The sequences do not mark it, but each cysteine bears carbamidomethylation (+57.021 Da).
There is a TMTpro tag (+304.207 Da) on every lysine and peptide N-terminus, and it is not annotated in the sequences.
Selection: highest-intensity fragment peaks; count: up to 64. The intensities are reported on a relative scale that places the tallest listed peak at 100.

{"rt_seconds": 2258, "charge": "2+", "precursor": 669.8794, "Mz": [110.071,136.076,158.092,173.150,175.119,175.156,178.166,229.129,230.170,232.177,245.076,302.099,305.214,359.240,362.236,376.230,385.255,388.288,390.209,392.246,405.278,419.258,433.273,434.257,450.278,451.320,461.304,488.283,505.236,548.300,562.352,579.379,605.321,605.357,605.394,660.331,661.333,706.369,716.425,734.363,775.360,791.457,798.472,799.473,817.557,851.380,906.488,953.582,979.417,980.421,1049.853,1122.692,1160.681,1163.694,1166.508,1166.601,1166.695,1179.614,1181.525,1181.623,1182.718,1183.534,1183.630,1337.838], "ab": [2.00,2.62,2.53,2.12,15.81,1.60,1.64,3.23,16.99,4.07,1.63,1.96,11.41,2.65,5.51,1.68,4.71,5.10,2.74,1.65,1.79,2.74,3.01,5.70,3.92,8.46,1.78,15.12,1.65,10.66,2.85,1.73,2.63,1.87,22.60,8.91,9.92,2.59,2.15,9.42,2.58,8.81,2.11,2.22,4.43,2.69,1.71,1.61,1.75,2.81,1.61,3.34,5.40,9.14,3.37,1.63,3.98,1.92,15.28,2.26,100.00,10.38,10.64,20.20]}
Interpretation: GAN[+0.9840]GEPGK
Estimated probability: 0.99
Molecular formula: C45[13C]14H97N11[15N]4O19
Monoisotopic mass: 1337.7436 Da
Error: +0.5 ppm
Share of listed intensity explained: 21%
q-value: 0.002
Source protein: Collagen alpha-1(II) chain (Col2a1, P28481)
Precursor neutral mass: 1337.744 Da
Matched peaks: [(305.21, "intact tag"), (362.24, "b1"), (405.28, "a2"), (433.27, "b2"), (451.32, "y1"), (548.30, "b3"), (605.32, "b4"), (605.39, "y3"), (706.37, "a5"), (716.43, "y4-H2O"), (734.36, "b5"), (791.46, "y5"), (906.49, "y6")]

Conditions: The sample is from Mus musculus. Conditions of this sample: material: chondrocytes; extract: total protein (unenriched); fraction: 07. Digestion was done with trypsin. Instrument: Orbitrap Fusion Lumos.